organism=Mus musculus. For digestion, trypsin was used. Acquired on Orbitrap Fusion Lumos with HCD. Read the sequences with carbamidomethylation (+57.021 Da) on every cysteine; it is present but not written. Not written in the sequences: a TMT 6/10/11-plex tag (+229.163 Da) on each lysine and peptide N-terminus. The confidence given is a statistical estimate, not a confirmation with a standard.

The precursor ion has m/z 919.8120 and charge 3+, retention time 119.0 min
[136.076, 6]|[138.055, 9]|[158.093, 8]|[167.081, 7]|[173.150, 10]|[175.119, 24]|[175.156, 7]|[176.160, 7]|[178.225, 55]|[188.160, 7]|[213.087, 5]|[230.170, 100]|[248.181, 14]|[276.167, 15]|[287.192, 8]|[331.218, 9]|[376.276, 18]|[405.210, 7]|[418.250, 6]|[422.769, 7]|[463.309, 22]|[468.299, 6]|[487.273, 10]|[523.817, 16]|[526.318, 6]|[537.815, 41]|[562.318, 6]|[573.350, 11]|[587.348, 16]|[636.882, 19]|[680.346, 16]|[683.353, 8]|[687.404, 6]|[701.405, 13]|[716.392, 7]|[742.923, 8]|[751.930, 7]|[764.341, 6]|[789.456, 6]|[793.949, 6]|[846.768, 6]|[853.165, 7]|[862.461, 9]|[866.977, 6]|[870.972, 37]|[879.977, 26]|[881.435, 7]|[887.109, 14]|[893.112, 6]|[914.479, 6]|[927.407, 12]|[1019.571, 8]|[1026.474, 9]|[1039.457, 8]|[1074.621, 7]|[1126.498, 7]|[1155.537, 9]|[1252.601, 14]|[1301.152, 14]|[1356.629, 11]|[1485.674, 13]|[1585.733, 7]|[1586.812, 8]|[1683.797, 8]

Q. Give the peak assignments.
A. 175.12 [y1+ +R] | 276.17 [y2+ +T] | 405.21 [y3+ +E] | 764.34 [y6+ +TEE] | 927.41 [y7+ +Y] | 1026.47 [y8+ +V] | 1356.63 [y11+ +TTQ] | 1485.67 [y12+ +E] | 1683.80 [y14+ +VV] | 287.19 [b1+ +G] | 487.27 [b3+ +AE] | 422.77 [b4++ +K] | 1074.62 [b6+ +TE] | 537.82 [b6++] | 587.35 [b7++ +V] | 636.88 [b8++ +V] | 701.41 [b9++ +E] | 751.93 [b10++ +T] | 158.09 [y1-NH3+] | 742.92 [b10-H2O++] | 136.08 [Y immonium] | 230.17 [intact tag]

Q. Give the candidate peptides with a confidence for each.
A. GAEKTEVVETTQVYTEEETR, near certain

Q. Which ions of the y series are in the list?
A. y1, y2, y3, y6, y7, y8, y11, y12 and y14.

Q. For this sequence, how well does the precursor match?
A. Using the theoretical m/z of 919.8113, one obtains an error of +0.7 ppm.